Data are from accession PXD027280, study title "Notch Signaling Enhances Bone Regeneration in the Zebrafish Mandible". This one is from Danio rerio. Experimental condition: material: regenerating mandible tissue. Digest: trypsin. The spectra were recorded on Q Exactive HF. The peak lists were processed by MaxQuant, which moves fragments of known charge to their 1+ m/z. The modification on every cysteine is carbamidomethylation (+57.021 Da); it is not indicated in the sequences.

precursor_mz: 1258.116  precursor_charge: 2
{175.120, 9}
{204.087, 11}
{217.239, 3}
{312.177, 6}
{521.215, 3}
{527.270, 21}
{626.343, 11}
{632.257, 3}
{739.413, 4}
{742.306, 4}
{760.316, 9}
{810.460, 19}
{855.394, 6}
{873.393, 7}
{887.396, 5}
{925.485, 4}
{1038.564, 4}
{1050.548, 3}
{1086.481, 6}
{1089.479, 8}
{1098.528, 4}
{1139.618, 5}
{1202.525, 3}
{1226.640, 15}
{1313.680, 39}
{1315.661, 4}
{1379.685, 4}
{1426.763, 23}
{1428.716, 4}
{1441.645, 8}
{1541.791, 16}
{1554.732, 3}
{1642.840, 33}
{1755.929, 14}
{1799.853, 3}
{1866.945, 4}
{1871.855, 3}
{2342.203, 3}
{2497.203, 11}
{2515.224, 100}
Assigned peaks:
175.12	y1
312.18	y2
527.27	y4
626.34	y5
739.41	y6
810.46	y7
925.49	y8
1038.56	y9
1139.62	y10
1226.64	y11
1313.68	y12
1426.76	y13
1541.79	y14
1642.84	y15
1755.93	y16
632.26	b6
760.32	b7
873.39	b8
1089.48	b10
1866.95	y17-NH3
742.31	b7-H2O
855.39	b8-H2O
2515.22	parent
Candidate peptides: {"TAEDSQQLTDISSTLDALVSQHR": 0.99}
Theoretical neutral mass: 2514.2198 Da; Intensity explained: 82%; Bonds covered: 16 of 22; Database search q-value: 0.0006; Taxon: Danio rerio; Precursor neutral mass: 2514.217 Da; Residues whose order the peaks leave open: T1-Q6, S20-Q21